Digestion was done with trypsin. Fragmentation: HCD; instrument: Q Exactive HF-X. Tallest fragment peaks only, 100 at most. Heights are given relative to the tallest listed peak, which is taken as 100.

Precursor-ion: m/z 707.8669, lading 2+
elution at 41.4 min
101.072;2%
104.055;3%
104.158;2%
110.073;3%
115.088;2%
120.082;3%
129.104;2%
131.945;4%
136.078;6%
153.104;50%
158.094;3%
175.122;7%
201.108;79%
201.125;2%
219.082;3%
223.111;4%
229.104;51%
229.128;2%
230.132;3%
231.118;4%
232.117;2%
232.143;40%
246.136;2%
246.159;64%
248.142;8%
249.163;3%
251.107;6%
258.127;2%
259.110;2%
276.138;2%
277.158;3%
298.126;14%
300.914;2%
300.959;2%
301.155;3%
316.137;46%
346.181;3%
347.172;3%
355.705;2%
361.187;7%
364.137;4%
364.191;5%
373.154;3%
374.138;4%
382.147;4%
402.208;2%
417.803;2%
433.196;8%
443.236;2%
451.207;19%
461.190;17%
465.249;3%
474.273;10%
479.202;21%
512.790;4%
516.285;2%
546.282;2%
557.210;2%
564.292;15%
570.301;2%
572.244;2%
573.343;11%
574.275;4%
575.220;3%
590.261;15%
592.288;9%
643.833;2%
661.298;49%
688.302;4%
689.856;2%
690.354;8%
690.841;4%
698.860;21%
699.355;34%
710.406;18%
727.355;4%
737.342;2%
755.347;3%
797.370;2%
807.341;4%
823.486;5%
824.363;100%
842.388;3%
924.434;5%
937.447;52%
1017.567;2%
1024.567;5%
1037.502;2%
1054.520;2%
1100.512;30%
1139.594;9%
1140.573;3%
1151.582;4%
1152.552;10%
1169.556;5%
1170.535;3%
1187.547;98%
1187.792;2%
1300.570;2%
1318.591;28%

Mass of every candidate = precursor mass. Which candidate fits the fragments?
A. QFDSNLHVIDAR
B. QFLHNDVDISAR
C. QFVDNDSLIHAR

The answer is A.

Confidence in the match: 99%
Annotation:
| m/z | ion |
|---|---|
| 246.159 | y2+ |
| 699.355 | precursor-NH3++ |
| 698.860 | precursor-H2O++ |
| 710.406 | y6+ |
| 573.343 | y5+ |
| 474.273 | y4+ |
| 1152.552 | b10-NH3+ |
| 1139.594 | y10+ |
| 248.142 | a2+ |
| 361.187 | y3+ |
| 175.122 | y1+ |
| 823.486 | y7+ |
| 1024.567 | y9+ |
| 924.434 | b8-NH3+ |
| 374.138 | b3-NH3+ |
| 688.302 | b6-NH3+ |
| 512.790 | y9++ |
| 110.073 | imm(H) |
| 120.082 | imm(F) |
| 158.094 | y1-NH3+ |
| 465.249 | internal HVID |
| 373.154 | b3-H2O+ |
| 575.220 | b5-NH3+ |
| 842.388 | b7+ |
| 101.072 | a1+ |
| 643.833 | y11++ |
| 355.705 | y6++ |
| 276.138 | b2+ |
| 258.127 | b2-H2O+ |
| 259.110 | b2-NH3+ |
| 570.301 | y10++ |